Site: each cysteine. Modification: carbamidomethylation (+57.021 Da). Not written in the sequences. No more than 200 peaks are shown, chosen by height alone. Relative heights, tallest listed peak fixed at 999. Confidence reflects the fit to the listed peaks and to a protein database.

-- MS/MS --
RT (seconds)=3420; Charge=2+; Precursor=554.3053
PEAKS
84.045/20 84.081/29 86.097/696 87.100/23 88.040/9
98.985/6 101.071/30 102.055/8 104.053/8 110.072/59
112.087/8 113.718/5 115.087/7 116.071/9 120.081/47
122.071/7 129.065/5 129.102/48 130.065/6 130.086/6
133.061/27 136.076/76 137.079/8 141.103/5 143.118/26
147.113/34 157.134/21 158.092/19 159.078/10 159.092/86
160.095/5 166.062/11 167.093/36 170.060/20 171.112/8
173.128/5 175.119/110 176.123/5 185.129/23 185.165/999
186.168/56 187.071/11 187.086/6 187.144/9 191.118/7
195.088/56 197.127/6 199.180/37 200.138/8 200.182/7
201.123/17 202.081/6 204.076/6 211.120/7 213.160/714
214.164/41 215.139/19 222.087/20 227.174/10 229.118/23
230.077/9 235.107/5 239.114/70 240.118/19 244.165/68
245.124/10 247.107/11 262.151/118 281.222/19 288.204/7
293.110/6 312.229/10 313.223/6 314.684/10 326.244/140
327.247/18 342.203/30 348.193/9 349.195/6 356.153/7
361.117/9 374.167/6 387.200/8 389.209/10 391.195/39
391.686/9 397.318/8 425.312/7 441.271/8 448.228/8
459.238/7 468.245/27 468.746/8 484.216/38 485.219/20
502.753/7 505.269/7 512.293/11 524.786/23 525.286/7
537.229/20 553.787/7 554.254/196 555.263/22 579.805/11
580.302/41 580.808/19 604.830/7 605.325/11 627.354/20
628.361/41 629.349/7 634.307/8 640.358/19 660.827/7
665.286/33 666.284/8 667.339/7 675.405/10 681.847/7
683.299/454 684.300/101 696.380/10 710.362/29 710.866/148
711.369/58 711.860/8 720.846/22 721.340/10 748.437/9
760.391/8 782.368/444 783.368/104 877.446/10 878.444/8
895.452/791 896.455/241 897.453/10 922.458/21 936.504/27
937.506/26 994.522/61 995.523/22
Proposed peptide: LVLVEYESR (prob. 99%)
Modifications: none
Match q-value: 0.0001
Observed mass: 1106.596 Da
Assigned peaks: 84.045 (immonium E-H2O), 86.097 (immonium L/I), 87.100 (immonium L/I isotope), 102.055 (immonium E), 112.087 (immonium R-NH3), 136.076 (immonium Y), 137.079 (immonium Y isotope), 158.092 (y1-NH3), 175.119 (y1), 176.123 (y1 isotope), 185.165 (a2), 186.168 (a2 isotope), 201.123 (internal-VE-CO), 213.160 (b2), 214.164 (b2 isotope), 229.118 (internal-VE), 245.124 (y2-NH3), 262.151 (y2), 312.229 (internal-VLV), 326.244 (b3), 327.247 (b3 isotope), 342.203 (internal-LVE), 374.167 (y3-NH3), 391.195 (y3), 391.686 (y6++), 397.318 (a4), 425.312 (b4), 441.271 (internal-VLVE), 448.228 (y7++), 505.269 (internal-LVEY), 537.229 (y4-NH3), 665.286 (y5-H2O), 666.284 (y5-H2O isotope), 683.299 (y5), 684.300 (y5 isotope), 782.368 (y6), 783.368 (y6 isotope), 877.446 (y7-H2O), 878.444 (y7-H2O isotope), 895.452 (y7), 896.455 (y7 isotope), 897.453 (y7 2nd isotope), 994.522 (y8), 995.523 (y8 isotope)

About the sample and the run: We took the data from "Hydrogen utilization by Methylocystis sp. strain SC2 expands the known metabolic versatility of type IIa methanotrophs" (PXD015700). Organism of origin: Methylocystis hydrogenophila. Sample conditions: strain: SC2; material: cells. Protein digestion was performed with trypsin. Analysis was carried out on Q Exactive.